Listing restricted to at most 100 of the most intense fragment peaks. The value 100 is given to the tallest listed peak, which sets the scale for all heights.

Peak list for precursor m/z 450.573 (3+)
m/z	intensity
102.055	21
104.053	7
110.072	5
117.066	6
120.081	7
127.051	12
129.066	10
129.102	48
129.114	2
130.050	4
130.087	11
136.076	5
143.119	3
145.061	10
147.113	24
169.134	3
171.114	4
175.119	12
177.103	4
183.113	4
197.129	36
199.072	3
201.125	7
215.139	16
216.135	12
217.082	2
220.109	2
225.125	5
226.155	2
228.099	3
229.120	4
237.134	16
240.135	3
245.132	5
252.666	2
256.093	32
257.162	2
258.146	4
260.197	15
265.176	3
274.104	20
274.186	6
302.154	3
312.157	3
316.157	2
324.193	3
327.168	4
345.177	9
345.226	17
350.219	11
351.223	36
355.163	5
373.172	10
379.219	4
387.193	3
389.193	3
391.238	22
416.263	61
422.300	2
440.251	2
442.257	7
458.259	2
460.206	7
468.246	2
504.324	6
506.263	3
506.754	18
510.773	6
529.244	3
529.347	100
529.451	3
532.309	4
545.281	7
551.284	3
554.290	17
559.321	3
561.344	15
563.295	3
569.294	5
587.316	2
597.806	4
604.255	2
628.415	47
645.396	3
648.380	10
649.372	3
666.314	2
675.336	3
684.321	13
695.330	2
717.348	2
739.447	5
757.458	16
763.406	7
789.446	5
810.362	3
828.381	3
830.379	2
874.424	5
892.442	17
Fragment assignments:
- 147.113: y1+
- 260.197: y2+
- 391.238: y3+
- 504.324: y4+
- 252.666: y4++
- 561.344: y5+
- 648.380: y6+
- 763.406: y7+
- 892.442: y8+
- 510.773: y9++
- 554.290: y10++
- 458.259: b4+
- 129.102: y1-H2O+
- 130.087: y1-NH3+
- 874.424: y8-H2O+
- 545.281: y10-H2O++
- 225.125: b2-H2O+
- 312.157: b3-H2O+
- 440.251: b4-H2O+
- 569.294: b5-H2O+
- 684.321: b6-H2O+
- 828.381: b8-H2O+
- 102.055: a1+
- 215.139: a2+
- 240.135: internal SGL-H2O
- 258.146: internal SGL
- 302.154: internal GLM
- 327.168: internal SKE-H2O
- 345.177: internal SKE
- 460.206: internal SKED
- 104.053: M immonium
Proposed peptide: EISKEDSGLMIK 0.99
Modifications: none | Formula: C57H100N14O21S | Calculated mass: 1348.6908 Da | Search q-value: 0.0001 | Protein match: Ribosomal RNA large subunit methyltransferase E (rlmE, Q6LZL8) | Location: 237-248 | Taxon: Methanococcus maripaludis | Precursor neutral mass: 1348.697 Da | Residues whose order the peaks leave open: E1-I2
Looks chimeric with: GSEVLAAVR [z=2] - b2+ 145.061, y1+ 175.119, b3+ 274.104, y2+ 274.186, y3+ 345.226, b4+ 373.172, y4+ 416.263, y5+ 529.347, y6+ 628.415, y7+ 757.458

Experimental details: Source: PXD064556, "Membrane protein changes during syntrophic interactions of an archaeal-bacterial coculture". The study's record names Nitratidesulfovibrio vulgaris str. Hildenborough and Methanococcus maripaludis S2. The sample was digested using trypsin. The spectra come from Orbitrap Exploris 480, and fragmentation was by HCD.